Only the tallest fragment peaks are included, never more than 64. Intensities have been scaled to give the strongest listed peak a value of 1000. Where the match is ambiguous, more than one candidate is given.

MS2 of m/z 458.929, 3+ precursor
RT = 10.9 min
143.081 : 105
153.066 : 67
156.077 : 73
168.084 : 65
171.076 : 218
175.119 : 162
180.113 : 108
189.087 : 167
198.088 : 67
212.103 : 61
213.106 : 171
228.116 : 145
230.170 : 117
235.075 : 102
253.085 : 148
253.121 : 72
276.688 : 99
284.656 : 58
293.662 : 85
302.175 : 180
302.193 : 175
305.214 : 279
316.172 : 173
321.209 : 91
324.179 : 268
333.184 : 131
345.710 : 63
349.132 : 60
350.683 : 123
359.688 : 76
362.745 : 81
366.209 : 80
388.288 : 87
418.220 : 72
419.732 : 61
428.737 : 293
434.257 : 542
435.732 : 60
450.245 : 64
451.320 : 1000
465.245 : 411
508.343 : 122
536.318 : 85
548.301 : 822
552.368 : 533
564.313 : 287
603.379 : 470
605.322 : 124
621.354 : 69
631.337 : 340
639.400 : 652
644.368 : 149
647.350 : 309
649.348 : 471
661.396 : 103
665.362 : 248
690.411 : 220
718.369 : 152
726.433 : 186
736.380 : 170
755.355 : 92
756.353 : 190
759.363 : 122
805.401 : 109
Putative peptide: [TMTpro]-ENTSSTK[TMTpro]
Assignment confidence: 0.99
Other contenders: nothing close
PTMs: a TMTpro tag on the N-terminus and a TMTpro tag on K7
Molecular formula: C45[13C]14H101N11[15N]4O21
Calculated monoisotopic mass: 1373.7648 Da
Explained intensity: 47%
Backbone bonds with an ion: 6 of 6
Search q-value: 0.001
Protein: Synergin gamma (Synrg, Q5SV85)
Residues: 757-763
Organism: Mus musculus
Neutral mass: 1373.765 Da
Ion assignments:
| m/z | ion |
|---|---|
| 171.076 | internal TS-H2O |
| 189.087 | internal TS |
| 276.688 | y_2²⁺ |
| 305.214 | cleaved tag |
| 434.257 | b_1 |
| 451.320 | y_1 |
| 548.301 | b_2 |
| 552.368 | y_2 |
| 621.354 | a_3 |
| 631.337 | b_3-H2O |
| 639.400 | y_3 |
| 649.348 | b_3 |
| 718.369 | b_4-H2O |
| 726.433 | y_4 |
| 736.380 | b_4 |
| 805.401 | b_5-H2O |

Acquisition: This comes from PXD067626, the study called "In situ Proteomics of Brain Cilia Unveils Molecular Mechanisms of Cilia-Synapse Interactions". Source species: Mus musculus. Digestion: trypsin. Fragmentation = HCD.